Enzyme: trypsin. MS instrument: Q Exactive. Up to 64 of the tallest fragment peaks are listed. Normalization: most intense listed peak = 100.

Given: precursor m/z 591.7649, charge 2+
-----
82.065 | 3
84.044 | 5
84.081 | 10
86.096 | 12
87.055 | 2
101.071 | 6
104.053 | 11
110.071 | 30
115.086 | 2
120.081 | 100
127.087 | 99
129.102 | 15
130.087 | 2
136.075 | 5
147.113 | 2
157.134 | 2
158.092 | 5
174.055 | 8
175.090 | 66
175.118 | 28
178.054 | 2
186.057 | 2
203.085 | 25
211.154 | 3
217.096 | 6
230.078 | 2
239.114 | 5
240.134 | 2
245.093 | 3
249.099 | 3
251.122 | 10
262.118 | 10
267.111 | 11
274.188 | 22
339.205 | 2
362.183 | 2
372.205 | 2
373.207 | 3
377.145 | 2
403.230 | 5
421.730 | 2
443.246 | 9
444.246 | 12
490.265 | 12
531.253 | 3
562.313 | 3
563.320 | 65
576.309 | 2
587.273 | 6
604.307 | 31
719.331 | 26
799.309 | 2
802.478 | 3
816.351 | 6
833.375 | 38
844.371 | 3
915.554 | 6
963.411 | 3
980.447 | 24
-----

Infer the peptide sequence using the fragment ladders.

The 2+ precursor ion, m/z 591.7649, has neutral mass 1181.515 Da.

Here is the y series, read from the C-terminus and starting from water plus a proton (19.018):
y1 175.118: +156.100 = R
y2 274.188: +99.070 = V
y3 403.230: +129.042 = E
y4 490.265: +87.035 = S
y5 604.307: +114.042 = N
y6 719.331: +115.024 = D
y7 833.375: +114.044 = N
y8 980.447: +147.072 = F
Gap between the last y ion and the whole peptide (MH+): 202.08 = a gap consistent with A + M, or D + S, or T + T

Combined: (202.08 Da)FNDNSEVR. These steps give only the mass of each gap.

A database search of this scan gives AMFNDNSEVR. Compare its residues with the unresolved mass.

AM accounts for the 202.08 gap (calc. 202.078).
Its calculated mass is 1181.514 Da, and the precursor gives 1181.515.

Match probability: 99%
Matched peaks: 175.12 y1; 274.19 y2; 403.23 y3; 490.27 y4; 604.31 y5; 719.33 y6; 833.38 y7; 980.45 y8; 203.09 b2; 158.09 y1-NH3; 587.27 y5-NH3; 816.35 y7-NH3; 963.41 y8-NH3; 175.09 a2; 230.08 internal ND; 262.12 internal FN; 377.15 internal FND; 84.04 E-H2O immonium; 87.06 N immonium; 104.05 M immonium; 120.08 F immonium